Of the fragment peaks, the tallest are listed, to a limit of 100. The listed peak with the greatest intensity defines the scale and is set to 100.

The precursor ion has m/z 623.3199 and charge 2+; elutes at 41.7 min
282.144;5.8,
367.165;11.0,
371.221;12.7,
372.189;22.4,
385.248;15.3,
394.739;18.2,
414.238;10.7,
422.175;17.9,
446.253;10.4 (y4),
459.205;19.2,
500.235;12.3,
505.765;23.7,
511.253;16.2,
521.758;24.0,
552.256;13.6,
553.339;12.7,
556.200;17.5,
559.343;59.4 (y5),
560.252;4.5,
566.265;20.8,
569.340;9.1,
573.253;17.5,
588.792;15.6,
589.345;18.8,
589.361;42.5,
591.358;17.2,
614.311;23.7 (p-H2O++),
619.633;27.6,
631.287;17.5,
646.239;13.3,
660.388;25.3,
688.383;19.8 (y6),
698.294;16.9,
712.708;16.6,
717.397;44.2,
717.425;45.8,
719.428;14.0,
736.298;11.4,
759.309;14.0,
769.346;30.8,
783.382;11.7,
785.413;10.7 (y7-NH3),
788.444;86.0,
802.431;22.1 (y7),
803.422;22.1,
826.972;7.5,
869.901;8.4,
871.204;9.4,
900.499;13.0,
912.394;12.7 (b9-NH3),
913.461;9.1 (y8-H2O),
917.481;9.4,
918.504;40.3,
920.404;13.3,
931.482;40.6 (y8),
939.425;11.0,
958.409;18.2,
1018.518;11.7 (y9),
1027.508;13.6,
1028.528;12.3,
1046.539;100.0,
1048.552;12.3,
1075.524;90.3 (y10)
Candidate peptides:
- GLGSENEIEGLK	near certain
Molecular formula: C52H88N14O21; Monoisotopic mass: 1244.6248 Da; Mass error: +0.3 ppm; Intensity explained: 23%; Backbone bonds with an ion: 7 of 11; From protein: Aspartyl protease (SAMN05444388_10512, A0A1M5NHJ5); Position in protein: 88-99; Order not fixed by the main ion series: G1-L2, E9-K12
Further peaks fit a co-eluting peptide: SLEEAGATVELK, 2+, precursor 623.83. Ions: b4 459.21, y6 660.39, y8 788.44, y10 1046.54

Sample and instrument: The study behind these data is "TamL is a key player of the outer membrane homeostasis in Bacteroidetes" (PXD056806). Organism of origin: Flavobacterium johnsoniae. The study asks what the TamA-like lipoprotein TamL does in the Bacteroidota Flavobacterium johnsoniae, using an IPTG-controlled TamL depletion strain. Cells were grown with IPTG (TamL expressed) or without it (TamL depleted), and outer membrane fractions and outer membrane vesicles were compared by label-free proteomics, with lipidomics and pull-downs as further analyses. Sample details: medium: CYE medium. Digestion of the proteins employed trypsin. Acquisition instrument: timsTOF Pro.